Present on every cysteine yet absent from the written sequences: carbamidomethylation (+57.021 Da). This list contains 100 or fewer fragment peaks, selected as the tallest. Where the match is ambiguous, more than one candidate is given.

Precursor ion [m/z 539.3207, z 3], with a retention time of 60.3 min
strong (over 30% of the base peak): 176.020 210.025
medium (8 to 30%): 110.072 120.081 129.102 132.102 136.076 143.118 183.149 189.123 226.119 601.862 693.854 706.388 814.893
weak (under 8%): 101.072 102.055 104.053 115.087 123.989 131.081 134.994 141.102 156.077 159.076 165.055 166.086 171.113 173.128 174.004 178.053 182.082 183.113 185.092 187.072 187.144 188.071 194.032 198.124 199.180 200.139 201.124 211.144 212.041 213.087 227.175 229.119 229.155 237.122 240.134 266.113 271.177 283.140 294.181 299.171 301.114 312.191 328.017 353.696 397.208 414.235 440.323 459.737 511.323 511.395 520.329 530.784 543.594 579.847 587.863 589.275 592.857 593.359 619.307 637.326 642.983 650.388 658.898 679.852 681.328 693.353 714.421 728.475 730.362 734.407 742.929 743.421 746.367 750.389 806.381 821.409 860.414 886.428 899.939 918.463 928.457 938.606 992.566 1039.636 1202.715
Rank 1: KEKKLTPITYPQGL
Chance of being right: 99%
PTMs: none
Precursor error: +3.6 ppm
Order not shown by the fragments: K1-T6, P7-I8
Assignments: 132.10 [y1]; 189.12 [y2]; 414.24 [y4]; 728.48 [b6]; 938.61 [b8]; 520.33 [b9^2+]; 1202.72 [b10]; 601.86 [b10^2+]; 650.39 [b11^2+]; 714.42 [b12^2+]; 742.93 [b13^2+]; 171.11 [y2-H2O]; 299.17 [y3-H2O]; 397.21 [y4-NH3]; 240.13 [b2-H2O]; 511.32 [b9-H2O^2+]; 592.86 [b10-H2O^2+]; 283.14 [PQG internal]; 294.18 [LTP-H2O internal]; 312.19 [LTP internal]; 101.07 [Q immonium]; 102.06 [E immonium]; 136.08 [Y immonium]; 593.36 [b10-H2O^2+ isotope]

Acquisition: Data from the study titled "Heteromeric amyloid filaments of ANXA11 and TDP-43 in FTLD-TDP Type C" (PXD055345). The origin of the sample is Homo sapiens. Recorded for this sample: material: prefrontal cortex, sarkosyl-insoluble filament extract; clinical group: FTLD-TDP type C; extract: sarkosyl-insoluble, chymotrypsin digest; fraction: 3. The proteins were cleaved with chymotrypsin. Mass spectrometer Q Exactive Plus, fragmentation HCD.